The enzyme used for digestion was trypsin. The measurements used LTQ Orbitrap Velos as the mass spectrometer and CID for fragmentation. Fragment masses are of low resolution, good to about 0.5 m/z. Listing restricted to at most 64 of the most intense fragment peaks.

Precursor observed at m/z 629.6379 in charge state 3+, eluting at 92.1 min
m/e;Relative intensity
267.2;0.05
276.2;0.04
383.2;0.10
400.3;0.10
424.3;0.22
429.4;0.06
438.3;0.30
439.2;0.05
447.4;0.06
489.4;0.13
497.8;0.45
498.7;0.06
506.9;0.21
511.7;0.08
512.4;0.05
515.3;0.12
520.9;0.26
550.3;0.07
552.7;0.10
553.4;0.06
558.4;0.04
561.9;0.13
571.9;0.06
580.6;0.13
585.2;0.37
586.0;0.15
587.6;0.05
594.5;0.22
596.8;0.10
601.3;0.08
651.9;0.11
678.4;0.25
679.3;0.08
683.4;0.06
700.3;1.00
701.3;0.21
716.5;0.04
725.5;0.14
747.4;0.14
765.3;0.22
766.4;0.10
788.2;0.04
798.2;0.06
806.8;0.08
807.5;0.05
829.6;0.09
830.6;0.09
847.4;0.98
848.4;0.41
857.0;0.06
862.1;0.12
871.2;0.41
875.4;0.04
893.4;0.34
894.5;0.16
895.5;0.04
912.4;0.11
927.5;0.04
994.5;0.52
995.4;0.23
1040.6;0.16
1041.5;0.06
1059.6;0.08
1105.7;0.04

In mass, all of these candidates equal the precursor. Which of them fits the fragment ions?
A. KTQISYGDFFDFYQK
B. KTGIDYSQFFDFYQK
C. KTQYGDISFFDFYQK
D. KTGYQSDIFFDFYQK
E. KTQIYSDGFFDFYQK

B - KTGIDYSQFFDFYQK.

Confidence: 99%
Ion assignments: 383.2: b(7)(2+) or b(4)-NH3 | 400.3: b(4) | 424.3: y(6)(2+) | 438.3: y(3) | 439.2: y(3) iso1 | 447.4: b(8)(2+) | 497.8: y(7)(2+) | 511.7: b(9)-H2O(2+) | 515.3: b(5) | 520.9: b(9)(2+) | 561.9: y(8)(2+) | 585.2: y(4) | 586.0: y(4) iso1 | 594.5: b(10)(2+) | 651.9: b(11)(2+) | 678.4: b(6) | 679.3: b(6) iso1 | 683.4: y(5)-NH3 | 700.3: y(5) | 701.3: y(5) iso1 | 725.5: b(12)(2+) | 747.4: b(7)-H2O | 765.3: b(7) | 766.4: b(7) iso1 | 806.8: b(13)(2+) | 829.6: y(13)(2+) | 847.4: y(6) | 848.4: y(6) iso1 | 862.1: b(14)-H2O(2+) | 871.2: b(14)(2+) | 875.4: b(8)-H2O | 893.4: b(8) | 894.5: b(8) iso1 | 994.5: y(7) | 995.4: y(7) iso1 | 1040.6: b(9) | 1041.5: b(9) iso1